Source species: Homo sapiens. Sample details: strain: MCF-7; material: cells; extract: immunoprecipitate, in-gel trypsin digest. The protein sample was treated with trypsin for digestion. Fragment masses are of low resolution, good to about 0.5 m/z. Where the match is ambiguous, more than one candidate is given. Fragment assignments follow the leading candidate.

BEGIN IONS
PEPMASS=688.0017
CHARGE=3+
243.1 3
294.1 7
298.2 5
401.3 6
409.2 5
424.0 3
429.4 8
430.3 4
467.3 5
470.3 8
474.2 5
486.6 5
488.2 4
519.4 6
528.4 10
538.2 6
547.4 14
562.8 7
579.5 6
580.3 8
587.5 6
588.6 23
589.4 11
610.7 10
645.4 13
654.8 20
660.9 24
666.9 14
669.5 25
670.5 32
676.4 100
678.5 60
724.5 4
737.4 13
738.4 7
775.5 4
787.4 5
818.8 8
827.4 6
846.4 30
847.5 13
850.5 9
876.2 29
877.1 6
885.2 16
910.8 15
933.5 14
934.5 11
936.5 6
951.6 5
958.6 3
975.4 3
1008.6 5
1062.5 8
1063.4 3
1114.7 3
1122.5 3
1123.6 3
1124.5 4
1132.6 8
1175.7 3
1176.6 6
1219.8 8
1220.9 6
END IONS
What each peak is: 294.1 y2 | 409.2 y3 | 737.4 y6 | 850.5 y7 | 951.6 y8 | 1008.6 y9 | 588.6 y15^3 | 910.8 y16^2 | 645.4 y17^3 | 243.1 b2 | 678.5 b6 | 470.3 b8^2 | 827.4 b15^2 | 885.2 b16^2 | 933.5 y8-H2O | 775.5 b7-NH3 | 876.2 b16-H2O^2 | 547.4 b5-H2O or b10-H2O^2 | 654.8 b12-NH3^2 or b12-H2O^2 | 738.4 y6 isotope | 934.5 y8-H2O isotope
Best hit: EIGKHINM(+15.99)DGTINVDDFK
Confidence: 99%
Modifications: oxidation on M8
Elemental formula: C88H140N24O31S
Theoretical neutral mass: 2060.9837 Da
Intensity explained: 39%
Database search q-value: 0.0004
Protein match: U5 small nuclear ribonucleoprotein 200 kDa helicase (SNRNP200, O75643)
Order not shown by the fragments: K4-I6, N7-M8, N13-D15, F17-K18